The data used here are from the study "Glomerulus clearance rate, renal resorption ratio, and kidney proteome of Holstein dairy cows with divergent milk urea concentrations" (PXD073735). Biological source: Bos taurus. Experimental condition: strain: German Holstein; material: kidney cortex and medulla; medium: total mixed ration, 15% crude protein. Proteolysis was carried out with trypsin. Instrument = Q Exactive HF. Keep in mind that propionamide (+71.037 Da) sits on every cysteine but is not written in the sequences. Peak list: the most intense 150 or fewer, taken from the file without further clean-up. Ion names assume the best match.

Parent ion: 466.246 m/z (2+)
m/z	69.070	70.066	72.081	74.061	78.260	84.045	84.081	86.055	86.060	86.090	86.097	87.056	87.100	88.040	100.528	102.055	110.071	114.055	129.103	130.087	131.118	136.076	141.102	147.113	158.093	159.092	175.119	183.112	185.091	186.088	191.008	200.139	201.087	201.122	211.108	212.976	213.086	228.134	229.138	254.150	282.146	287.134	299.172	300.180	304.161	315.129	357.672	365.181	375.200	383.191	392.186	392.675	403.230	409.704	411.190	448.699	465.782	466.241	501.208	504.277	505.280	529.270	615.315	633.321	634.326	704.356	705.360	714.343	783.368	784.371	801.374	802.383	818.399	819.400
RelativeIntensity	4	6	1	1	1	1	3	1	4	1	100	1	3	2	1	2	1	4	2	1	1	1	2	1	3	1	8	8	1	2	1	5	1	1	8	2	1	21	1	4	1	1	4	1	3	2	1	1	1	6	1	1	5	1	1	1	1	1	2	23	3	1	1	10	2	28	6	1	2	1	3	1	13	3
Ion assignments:
ion	m/z
y1 +R	175.119
y2 +E	304.161
y3 +V	403.230
y4 +T	504.277
y5 +E	633.321
y6 +A	704.356
y7 +N	818.399
y7²⁺	409.704
b2 +IN	228.134
b3 +A	299.172
y1-NH3	158.093
y2-NH3	287.134
y5-H2O	615.315
y7-NH3	801.374
b2-NH3	211.108
b3-NH3	282.146
b4-NH3	411.190
a2	200.139
internal TV-H2O	183.112
internal NA	186.088
internal AE	201.087
internal TV	201.122
internal NAE	315.129
imm. V	72.081
imm. T	74.061
imm. E-H2O	84.045
imm. L/I	86.097
imm. N	87.056
imm. E	102.055
imm. L/I M+1	87.100
b2 M+1	229.138
y4 M+1	505.280
y5 M+1	634.326
y6 M+1	705.360
y7-NH3 M+1	802.383
y7 M+1	819.400
ID: INAETVER
Assignment confidence: secure
Mods: none
Molecular formula: C38H66N12O15
Cleavages seen: 7 of 7
Stretches of unproven order: none